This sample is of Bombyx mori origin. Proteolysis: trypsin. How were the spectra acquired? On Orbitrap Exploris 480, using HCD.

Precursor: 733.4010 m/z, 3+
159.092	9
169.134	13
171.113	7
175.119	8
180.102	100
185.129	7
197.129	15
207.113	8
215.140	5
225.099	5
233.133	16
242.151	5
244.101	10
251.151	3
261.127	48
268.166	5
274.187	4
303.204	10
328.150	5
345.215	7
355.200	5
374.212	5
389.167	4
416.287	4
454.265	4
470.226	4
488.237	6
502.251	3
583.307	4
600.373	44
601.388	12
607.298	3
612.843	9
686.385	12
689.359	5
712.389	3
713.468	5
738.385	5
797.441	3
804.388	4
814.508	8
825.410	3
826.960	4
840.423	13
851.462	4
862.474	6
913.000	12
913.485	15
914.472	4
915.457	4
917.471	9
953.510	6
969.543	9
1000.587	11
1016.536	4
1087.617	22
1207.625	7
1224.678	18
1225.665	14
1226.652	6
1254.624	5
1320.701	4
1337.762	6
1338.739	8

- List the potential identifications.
  1. IM[+15.9949]ITATDVIHSWTIPSLGVK, almost certain, 99%

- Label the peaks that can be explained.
  y3 (303.204); y4 (416.287); y6 (600.373); y8 (814.508); y9 (1000.587); y10 (1087.617); y11 (1224.678); y11 2+ (612.843); y12 (1337.762); y15 2+ (826.960); y16 2+ (862.474); y17 2+ (913.000); y18 2+ (969.543); b2 (261.127); b3 (374.212); b2-CH4SO (197.129); b8-CH4SO (797.441); b12-CH4SO (1320.701); a2 (233.133); internal PSLG (355.200); internal TATD (389.167); internal PSLGV (454.265); immonium W (159.092)

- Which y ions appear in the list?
  y3, y4, y6, y8, y9, y10, y11, y12, y15, y16, y17 and y18.